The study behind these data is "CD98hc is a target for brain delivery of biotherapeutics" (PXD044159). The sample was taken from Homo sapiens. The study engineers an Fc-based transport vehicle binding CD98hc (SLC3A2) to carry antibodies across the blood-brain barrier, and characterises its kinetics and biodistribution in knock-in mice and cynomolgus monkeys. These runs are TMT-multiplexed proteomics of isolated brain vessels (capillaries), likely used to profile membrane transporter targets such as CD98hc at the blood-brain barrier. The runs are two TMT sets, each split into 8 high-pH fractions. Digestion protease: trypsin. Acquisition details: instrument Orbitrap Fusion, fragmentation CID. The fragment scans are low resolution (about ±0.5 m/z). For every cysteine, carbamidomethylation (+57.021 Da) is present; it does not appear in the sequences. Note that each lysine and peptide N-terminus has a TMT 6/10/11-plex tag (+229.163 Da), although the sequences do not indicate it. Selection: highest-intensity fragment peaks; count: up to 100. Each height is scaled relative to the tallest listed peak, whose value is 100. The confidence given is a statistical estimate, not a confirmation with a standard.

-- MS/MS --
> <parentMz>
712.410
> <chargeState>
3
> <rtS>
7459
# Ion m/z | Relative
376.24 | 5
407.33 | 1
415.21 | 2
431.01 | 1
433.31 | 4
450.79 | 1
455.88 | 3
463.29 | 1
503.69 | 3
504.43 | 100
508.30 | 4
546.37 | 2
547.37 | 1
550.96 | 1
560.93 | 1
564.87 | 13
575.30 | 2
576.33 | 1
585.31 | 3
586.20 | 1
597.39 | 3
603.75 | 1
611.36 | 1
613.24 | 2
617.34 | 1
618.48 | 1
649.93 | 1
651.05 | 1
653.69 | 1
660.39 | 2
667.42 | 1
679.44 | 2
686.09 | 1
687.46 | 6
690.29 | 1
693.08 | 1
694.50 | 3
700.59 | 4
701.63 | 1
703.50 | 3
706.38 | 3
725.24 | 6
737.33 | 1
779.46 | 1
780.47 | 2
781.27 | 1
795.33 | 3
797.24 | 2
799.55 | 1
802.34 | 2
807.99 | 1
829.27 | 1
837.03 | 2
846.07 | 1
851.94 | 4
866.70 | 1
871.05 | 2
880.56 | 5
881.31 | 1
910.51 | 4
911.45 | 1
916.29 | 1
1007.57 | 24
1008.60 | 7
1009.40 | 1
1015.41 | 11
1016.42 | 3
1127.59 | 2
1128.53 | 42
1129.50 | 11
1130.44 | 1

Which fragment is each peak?
ion	m/z
y(1)	376.24
y(2)	433.31
y(3)	546.37
y(7)	910.51
y(7)^2+	455.88
y(8)	1007.57
y(8)^2+	504.43
b(4)	585.31
b(8)	1015.41
b(8)^2+	508.30
b(9)	1128.53
b(9)^2+	564.87
b(10)^2+	613.24
b(14)^2+	795.33
b(15)^2+	851.94
b(16)^2+	880.56
y(3) 13C	547.37
b(4) 13C	586.20
y(7) 13C	911.45
y(8) 13C	1008.60
b(8) 13C	1016.42
b(9) 13C	1129.50

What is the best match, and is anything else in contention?
1) GNAIDEADIPPPVAIGK (high, 99%)

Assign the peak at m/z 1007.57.
m/z 1007.57 represents y(8), namely the last 8 residues (PPPVAIGK), charge 1+.

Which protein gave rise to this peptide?
Coiled-coil and C2 domain-containing protein 1A (CC2D1A, Q6P1N0), residues 183 to 199.